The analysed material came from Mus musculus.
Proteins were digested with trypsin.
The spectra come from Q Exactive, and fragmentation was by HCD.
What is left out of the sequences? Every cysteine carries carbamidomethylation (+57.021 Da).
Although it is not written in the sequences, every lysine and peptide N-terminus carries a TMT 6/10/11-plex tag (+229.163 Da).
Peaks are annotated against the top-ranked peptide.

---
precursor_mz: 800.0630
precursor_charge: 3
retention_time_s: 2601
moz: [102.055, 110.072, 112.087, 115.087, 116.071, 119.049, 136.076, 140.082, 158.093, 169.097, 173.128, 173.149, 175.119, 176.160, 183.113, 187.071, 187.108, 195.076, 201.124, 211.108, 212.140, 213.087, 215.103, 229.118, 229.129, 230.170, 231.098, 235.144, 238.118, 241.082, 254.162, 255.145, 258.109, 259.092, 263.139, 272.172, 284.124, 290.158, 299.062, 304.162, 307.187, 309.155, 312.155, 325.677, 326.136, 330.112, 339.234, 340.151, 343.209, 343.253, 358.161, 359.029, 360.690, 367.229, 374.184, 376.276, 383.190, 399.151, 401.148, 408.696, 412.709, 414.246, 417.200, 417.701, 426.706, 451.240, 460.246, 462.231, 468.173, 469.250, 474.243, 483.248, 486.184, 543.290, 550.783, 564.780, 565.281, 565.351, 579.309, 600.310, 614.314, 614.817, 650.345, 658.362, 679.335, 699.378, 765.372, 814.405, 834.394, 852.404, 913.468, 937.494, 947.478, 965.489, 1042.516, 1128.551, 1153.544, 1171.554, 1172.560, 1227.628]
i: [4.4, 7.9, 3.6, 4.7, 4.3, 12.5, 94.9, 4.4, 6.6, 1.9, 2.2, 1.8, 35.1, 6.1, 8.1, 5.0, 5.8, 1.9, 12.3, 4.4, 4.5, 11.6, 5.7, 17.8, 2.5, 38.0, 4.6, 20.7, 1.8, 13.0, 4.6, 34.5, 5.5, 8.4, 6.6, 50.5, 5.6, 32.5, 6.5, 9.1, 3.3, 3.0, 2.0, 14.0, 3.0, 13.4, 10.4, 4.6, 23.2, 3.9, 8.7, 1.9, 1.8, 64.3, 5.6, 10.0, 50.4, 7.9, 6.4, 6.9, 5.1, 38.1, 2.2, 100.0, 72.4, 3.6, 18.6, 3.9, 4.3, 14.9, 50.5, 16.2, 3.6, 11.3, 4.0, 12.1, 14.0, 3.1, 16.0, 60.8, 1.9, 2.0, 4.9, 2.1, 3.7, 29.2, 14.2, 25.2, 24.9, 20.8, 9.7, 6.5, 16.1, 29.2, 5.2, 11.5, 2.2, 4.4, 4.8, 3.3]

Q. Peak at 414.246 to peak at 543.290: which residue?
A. Subtraction gives 129.044, which matches the residue mass of glutamate (E) (129.043).

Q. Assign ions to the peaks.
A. {"y1": 175.119, "y2": 272.172, "y3": 343.209, "y4": 414.246, "y5": 543.290, "y6": 600.310, "y7": 699.378, "y8": 814.405, "y9": 913.468, "y10": 1042.516, "y11": 1171.554, "b1": 367.229, "b3": 579.309, "b3++": 290.158, "b4": 650.345, "b4++": 325.677, "b5": 765.372, "b5++": 383.190, "b6": 852.404, "b6++": 426.706, "b7": 965.489, "b7++": 483.248, "b8": 1128.551, "b8++": 564.780, "b9": 1227.628, "b9++": 614.314, "y1-NH3": 158.093, "y2-H2O": 254.162, "y2-NH3": 255.145, "y11-H2O": 1153.544, "b5-H2O++": 374.184, "b6-H2O": 834.394, "b6-H2O++": 417.701, "b7-H2O": 947.478, "b7-H2O++": 474.243, "a1": 339.234, "a7": 937.494, "internal-AP": 169.097, "internal-SL-CO": 173.128, "internal-SL-H2O": 183.113, "internal-DA": 187.071, "internal-VD-CO": 187.108, "internal-SL": 201.124, "internal-VE-H2O": 211.108, "internal-PD": 213.087, "internal-VD": 215.103, "internal-VE": 229.118, "internal-EE-CO": 231.098, "internal-YV-CO": 235.144, "internal-EE-H2O": 241.082, "internal-GEA": 258.109, "internal-EE": 259.092, "internal-YV": 263.139, "internal-PDA": 284.124, "internal-VEE-H2O": 340.151, "internal-VEE": 358.161, "internal-PDAD": 399.151, "internal-PDADS": 486.184, "Imm-E": 102.055, "Imm-H": 110.072, "Imm-R-NH3": 112.087, "Imm-Y": 136.076, "whole tag": 230.170, "b8++ isotope": 565.281, "b9++ isotope": 614.817, "y11 isotope": 1172.560}

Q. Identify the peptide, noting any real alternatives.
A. {"HPDADSLYVEEVDVGEAAPR": "very high, 99%"}

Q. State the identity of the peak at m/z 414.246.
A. Peak m/z 414.246 -> y4: the last 4 residues (AAPR), charge 1+.

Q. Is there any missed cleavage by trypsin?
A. Missed sites: 0.